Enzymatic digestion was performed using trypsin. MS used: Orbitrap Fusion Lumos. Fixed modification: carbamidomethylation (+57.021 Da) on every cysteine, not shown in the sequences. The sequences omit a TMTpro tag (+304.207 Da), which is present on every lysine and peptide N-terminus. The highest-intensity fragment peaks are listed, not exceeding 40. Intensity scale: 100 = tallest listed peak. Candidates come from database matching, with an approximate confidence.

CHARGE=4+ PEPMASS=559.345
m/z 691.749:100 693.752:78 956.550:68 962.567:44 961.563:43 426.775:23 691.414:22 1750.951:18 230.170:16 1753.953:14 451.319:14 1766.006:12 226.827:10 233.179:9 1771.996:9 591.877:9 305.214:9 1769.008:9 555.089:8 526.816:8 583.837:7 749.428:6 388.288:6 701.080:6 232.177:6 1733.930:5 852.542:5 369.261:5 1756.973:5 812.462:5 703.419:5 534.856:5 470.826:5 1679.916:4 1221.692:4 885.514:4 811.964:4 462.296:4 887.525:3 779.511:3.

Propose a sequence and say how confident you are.
1. KDAENQGKK, 0.99

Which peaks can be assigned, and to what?
305.214  cleaved tag
369.261  b1++
426.775  b2++
451.319  y1
462.296  b3++
470.826  y3++
526.816  b4++
534.856  y4++
555.089  prec-NH3++++
583.837  b5++
591.877  y5++
749.428  y8++
852.542  b2

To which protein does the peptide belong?
TIGR03545 family protein (Bd2946, Q6MJ40), residues 624 to 632.

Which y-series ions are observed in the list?
y1, y3, y4, y5 and y8.

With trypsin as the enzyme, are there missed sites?
Number missed: 2, directly after K1 and K8.

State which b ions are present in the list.
b1, b2, b3, b4 and b5.